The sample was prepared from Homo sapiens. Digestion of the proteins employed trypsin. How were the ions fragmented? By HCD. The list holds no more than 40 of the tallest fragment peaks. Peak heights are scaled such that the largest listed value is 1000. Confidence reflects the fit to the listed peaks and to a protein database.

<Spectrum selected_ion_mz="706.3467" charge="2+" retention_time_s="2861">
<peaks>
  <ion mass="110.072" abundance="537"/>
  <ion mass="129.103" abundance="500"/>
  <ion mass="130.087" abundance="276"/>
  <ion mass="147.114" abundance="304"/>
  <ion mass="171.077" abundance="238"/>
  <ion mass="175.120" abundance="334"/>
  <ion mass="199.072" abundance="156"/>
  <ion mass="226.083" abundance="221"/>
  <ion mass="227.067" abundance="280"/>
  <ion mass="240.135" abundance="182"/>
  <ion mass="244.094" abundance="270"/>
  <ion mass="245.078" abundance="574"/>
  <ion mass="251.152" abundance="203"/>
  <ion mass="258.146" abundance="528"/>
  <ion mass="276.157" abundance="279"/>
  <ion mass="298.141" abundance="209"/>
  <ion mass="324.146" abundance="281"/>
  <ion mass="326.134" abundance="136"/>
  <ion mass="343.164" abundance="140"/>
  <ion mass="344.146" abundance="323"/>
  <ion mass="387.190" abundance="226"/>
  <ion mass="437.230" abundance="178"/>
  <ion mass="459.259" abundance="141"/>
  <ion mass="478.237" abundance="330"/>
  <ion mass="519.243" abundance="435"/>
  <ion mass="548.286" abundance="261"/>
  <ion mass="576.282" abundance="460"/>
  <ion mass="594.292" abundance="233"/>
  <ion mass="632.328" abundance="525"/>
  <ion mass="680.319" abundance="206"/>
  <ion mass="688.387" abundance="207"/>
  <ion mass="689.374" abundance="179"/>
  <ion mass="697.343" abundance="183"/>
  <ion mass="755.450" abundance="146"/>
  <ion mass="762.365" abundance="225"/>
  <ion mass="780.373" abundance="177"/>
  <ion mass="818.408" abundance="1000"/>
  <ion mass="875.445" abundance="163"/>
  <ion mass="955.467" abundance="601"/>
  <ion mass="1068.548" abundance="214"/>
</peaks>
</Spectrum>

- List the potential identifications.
  Q(+0.98)DVLHWLNEEK
Confidence: high, 99%

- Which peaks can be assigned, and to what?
  110.072 = immonium H | 129.103 = y1-H2O+ | 130.087 = y1-NH3+ | 147.114 = y1+ | 226.083 = internal-NE-H2O | 227.067 = b2-H2O+ | 244.094 = internal-NE | 245.078 = b2+ | 251.152 = internal-LH | 258.146 = y2-H2O+ | 276.157 = y2+ | 324.146 = internal-HW | 326.134 = b3-H2O+ | 344.146 = b3+ | 387.190 = y3-H2O+ | 437.230 = internal-LHW | 478.237 = y7++ | 519.243 = y4+ | 576.282 = b5-H2O+ | 594.292 = b5+ | 632.328 = y5+ | 697.343 = precursor-H2O++ | 762.365 = b6-H2O+ | 780.373 = b6+ | 818.408 = y6+ | 875.445 = b7-H2O+ | 955.467 = y7+ | 1068.548 = y8+